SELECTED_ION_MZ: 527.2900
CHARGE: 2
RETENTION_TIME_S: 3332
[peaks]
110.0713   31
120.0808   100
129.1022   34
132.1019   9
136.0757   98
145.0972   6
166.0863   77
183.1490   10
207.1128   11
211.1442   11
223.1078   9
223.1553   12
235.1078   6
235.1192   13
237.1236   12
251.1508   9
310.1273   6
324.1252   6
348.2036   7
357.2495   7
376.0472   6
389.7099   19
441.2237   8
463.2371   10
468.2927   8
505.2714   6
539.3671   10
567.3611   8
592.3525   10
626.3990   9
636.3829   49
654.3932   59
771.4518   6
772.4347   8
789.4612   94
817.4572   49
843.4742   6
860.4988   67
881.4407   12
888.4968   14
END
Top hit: RPITVSYAF
Confidence: 99%
Mods: none
Molecular formula: C50H76N12O13
Calculated mass: 1052.5655 Da
Precursor mass error: -0.0 ppm
Bonds covered: 5 of 8
Protein's organism: Homo sapiens
Observed mass: 1052.565 Da
Order taken from the database: R1-T4
Peaks accounted for: 120.0808: immonium F, 136.0757: immonium Y, 166.0863: y1+, 183.1490: PI-CO internal, 207.1128: YA-CO internal, 211.1442: PI internal, 235.1078: YA internal, 237.1236: y2+, 468.2927: b4+, 539.3671: a5+, 567.3611: b5+, 626.3990: a6+, 636.3829: b6-H2O+, 654.3932: b6+, 789.4612: a7+, 817.4572: b7+, 860.4988: a8+, 888.4968: b8+

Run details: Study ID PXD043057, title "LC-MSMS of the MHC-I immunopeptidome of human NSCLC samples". In terms of species, the sample is from Homo sapiens. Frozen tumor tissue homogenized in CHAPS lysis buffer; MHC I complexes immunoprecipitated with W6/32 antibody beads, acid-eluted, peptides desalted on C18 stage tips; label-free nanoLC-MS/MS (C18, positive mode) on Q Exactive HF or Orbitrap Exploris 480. Sample details: material: lung tumor tissue; clinical group: non-small cell lung carcinoma; extract: MHC class I immunoprecipitation (W6/32), eluted peptides. The peptides under study were measured in the absence of a protease digestion step.